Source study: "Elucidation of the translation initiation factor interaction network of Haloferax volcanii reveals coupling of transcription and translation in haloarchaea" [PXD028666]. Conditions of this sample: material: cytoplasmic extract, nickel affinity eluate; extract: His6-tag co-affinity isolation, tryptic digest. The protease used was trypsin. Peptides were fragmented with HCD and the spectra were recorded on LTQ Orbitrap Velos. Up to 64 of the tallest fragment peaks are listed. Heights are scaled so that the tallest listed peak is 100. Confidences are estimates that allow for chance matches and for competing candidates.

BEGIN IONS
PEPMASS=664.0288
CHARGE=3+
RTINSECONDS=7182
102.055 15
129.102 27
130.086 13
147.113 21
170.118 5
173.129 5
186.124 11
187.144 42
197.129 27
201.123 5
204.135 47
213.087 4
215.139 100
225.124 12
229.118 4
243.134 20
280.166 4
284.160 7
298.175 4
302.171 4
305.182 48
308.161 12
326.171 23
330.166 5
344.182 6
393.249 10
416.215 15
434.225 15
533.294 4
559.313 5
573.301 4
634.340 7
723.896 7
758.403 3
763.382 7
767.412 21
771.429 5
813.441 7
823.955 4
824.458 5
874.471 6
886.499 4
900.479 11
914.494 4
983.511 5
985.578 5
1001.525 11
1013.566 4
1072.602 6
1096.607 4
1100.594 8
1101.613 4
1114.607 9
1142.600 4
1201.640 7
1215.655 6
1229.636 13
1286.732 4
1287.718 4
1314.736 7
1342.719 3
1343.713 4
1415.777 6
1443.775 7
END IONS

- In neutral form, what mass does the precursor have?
  (m/z − 1.00728) × 3 = 1989.065 Da.

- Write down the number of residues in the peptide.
  Length: 18 residues.

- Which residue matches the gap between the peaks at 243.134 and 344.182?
  A difference of 101.048 is observed; it matches threonine (T), residue mass 101.048.

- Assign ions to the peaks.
  y1 147.113, y2 204.135, y3 305.182, y4 434.225, y5 533.294, y6 634.340, y7 763.382, y10++ 559.313, y13++ 723.896, y14++ 767.412, y15++ 823.955, y16++ 874.471, b2 243.134, b3 344.182, y1-H2O 129.102, y1-NH3 130.086, y2-H2O 186.124, y4-H2O 416.215, y10-NH3 1100.594, y14-H2O++ 758.403, b2-H2O 225.124, b3-H2O 326.171, a1 102.055, a2 215.139, LS-CO internal 173.129, LS internal 201.123, ID internal 229.118, TLS-H2O internal 284.160, TLS internal 302.171, TID internal 330.166, y15++ 13C 824.458

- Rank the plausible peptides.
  {"ELTLSTIDRVVETVETGK": 0.99}

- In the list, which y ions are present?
  y1, y2, y3, y4, y5, y6, y7, y10, y13, y14, y15 and y16.